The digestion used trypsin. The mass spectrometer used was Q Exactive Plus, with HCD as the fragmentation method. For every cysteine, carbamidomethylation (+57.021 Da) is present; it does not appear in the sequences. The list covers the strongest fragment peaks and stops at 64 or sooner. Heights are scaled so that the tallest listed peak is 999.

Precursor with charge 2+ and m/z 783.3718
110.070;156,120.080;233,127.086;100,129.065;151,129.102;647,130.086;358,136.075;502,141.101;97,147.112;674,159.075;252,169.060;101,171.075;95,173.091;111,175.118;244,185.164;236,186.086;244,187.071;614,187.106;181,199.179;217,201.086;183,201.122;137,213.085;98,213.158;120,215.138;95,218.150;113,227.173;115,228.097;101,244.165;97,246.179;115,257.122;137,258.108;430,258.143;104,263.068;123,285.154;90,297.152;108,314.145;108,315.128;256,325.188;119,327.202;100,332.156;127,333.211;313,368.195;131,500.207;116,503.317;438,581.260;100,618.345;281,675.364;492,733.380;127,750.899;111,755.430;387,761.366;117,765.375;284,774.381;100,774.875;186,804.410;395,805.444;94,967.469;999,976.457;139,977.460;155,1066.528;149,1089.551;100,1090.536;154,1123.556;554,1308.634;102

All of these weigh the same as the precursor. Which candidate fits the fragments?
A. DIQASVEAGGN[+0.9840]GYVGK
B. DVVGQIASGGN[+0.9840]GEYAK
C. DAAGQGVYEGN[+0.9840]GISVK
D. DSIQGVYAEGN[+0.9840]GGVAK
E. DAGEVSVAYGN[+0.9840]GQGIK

C. For the b and y ions, the match counts are 1 for A, 2 for B, 15 for C, 2 for D and 2 for E.

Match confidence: 0.99
Fragment matches: 129.065 -> AG internal, 129.102 -> y1-H2O, 130.086 -> y1-NH3, 136.075 -> imm(Y), 147.112 -> y1, 159.075 -> a2, 169.060 -> b2-H2O, 186.086 -> GQ internal, 187.071 -> b2, 187.106 -> SV internal, 201.122 -> IS internal, 246.179 -> y2, 257.122 -> AGQ internal, 258.108 -> b3, 258.143 -> GIS internal, 285.154 -> QGV internal, 314.145 -> AGQG internal, 315.128 -> b4, 333.211 -> y3, 500.207 -> b6, 503.317 -> y5, 581.260 -> b7-H2O, 618.345 -> y6, 675.364 -> y7, 804.410 -> y8, 967.469 -> y9, 1066.528 -> y10, 1123.556 -> y11, 1308.634 -> y13